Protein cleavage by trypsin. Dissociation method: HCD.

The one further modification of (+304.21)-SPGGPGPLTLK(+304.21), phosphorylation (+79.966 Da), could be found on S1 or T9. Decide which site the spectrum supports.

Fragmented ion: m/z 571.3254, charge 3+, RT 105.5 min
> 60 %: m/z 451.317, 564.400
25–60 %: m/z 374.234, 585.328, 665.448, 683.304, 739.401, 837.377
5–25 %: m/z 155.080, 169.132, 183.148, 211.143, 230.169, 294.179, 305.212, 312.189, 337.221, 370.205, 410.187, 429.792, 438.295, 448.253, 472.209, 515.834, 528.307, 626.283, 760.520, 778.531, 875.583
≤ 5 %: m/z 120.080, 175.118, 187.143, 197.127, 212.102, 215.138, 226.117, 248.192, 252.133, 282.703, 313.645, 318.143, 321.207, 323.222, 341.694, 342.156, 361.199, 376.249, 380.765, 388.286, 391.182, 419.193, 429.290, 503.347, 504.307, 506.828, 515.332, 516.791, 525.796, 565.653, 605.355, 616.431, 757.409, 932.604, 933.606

Answer: S1 ((+304.21)-S(+79.97)PGGPGPLTLK(+304.21)). y3 at 665.448, b4 at 683.304 and b6 at 837.377: consistent with S1, not with T9.

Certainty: high
Fragment annotation: internal PG (155.080), internal PL-CO (183.148), internal LT-CO (187.143), internal LT-H2O (197.127), internal PL (211.143), internal PGG (212.102), internal LT (215.138), internal PGP (252.133), y2 2+ (282.703), internal PLT-H2O (294.179), cleaved tag (305.212), internal PLT (312.189), y4-H2O 2+ (380.765), y5-H2O 2+ (429.290), y5 2+ (438.295), y1 (451.317), b1 (472.209), y7 2+ (515.332), b3-H3PO4 (528.307), y2 (564.400), precursor-NH3 3+ (565.653), b4-H3PO4 (585.328), b3 (626.283), y3 (665.448), b4 (683.304), b6-H3PO4 (739.401), y4-H2O (760.520), y4 (778.531), b6 (837.377), y5 (875.583), y6 (932.604)